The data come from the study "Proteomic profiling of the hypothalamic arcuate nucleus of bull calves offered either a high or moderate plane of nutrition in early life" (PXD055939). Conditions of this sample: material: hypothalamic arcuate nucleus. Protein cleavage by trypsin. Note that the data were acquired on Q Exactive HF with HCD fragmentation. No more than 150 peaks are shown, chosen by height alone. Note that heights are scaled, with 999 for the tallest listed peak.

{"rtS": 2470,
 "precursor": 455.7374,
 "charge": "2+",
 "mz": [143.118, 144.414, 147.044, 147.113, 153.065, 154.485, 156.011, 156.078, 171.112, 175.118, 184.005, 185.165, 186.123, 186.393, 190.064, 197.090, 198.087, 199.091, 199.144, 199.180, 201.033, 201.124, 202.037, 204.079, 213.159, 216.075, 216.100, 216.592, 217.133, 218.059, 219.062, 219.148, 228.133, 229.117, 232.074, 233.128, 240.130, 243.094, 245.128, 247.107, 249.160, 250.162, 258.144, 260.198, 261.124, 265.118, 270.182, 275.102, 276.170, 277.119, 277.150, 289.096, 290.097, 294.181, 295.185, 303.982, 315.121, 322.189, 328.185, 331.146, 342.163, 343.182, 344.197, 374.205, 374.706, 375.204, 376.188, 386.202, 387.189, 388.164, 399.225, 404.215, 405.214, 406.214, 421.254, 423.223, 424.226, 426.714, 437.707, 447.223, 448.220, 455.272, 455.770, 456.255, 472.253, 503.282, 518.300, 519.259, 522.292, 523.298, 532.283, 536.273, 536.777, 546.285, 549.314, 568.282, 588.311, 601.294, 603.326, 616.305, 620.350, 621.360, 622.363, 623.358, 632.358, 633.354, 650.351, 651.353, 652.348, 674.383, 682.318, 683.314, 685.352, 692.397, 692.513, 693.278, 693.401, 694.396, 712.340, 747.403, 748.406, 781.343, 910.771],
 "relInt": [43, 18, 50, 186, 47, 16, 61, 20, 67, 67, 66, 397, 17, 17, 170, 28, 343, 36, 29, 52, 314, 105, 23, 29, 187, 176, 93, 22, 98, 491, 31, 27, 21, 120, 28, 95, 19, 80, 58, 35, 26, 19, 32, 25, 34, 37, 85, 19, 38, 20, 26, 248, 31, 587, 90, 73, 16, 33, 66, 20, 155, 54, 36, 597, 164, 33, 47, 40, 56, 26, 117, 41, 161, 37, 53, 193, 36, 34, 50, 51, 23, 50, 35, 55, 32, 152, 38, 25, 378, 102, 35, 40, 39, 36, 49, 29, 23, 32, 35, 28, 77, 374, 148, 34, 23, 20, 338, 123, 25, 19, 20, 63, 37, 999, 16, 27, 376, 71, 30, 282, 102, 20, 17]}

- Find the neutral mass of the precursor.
  With 1.00728 as the proton mass, (m/z − 1.00728) × 2 = 909.460 Da.

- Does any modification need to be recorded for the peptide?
  No, none.

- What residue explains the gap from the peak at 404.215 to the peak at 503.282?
  Gap: 99.067 | Match: valine (V) | Residue mass: 99.068

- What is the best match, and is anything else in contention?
  1) YPFVQEK, 95%

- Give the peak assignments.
  y6^2 = 374.205; y5 = 650.351; y6 = 747.403; y1 = 147.113; y6^2 iso1 = 374.706; y4 = 503.282; y5 iso1 = 651.353; y6 iso1 = 748.406; a2 = 233.128; y3-NH3 = 387.189; p-NH3^2 = 447.223; y3 = 404.215; y3-H2O = 386.202; b2 = 261.124; y6^2 iso2 = 375.204; y2-H2O = 258.144
Probable co-eluting peptide: GC(+57.02)AVVEFK (2+), giving b2 = 218.059; b3 = 289.096; y2 = 294.181; b4 = 388.164; y3 = 423.223; y4 = 522.292; y5 = 621.360; y6 = 692.397